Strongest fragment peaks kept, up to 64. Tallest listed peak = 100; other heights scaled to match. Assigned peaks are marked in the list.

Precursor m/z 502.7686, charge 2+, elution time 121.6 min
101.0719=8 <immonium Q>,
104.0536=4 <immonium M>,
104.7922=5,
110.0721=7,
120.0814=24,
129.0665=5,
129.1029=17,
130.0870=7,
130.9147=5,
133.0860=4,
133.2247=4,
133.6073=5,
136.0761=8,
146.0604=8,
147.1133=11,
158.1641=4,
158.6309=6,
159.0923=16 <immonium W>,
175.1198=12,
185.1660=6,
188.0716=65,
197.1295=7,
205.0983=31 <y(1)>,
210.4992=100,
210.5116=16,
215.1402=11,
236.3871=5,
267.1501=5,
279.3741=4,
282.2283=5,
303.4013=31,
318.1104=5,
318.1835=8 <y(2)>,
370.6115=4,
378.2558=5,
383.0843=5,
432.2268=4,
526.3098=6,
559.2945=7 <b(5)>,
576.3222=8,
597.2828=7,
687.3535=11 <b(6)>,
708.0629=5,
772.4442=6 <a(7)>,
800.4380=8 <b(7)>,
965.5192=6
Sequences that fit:
  KLDMAQLW | 60%
  other | 40%

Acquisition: The sample under study is from Drosophila melanogaster. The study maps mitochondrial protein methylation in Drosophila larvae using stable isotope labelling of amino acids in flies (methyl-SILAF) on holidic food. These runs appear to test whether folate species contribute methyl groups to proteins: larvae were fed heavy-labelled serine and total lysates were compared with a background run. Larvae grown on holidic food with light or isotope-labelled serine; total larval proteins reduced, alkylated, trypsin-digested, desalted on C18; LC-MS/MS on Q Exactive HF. The peptides come from proteins digested with trypsin. Fragmentation | HCD.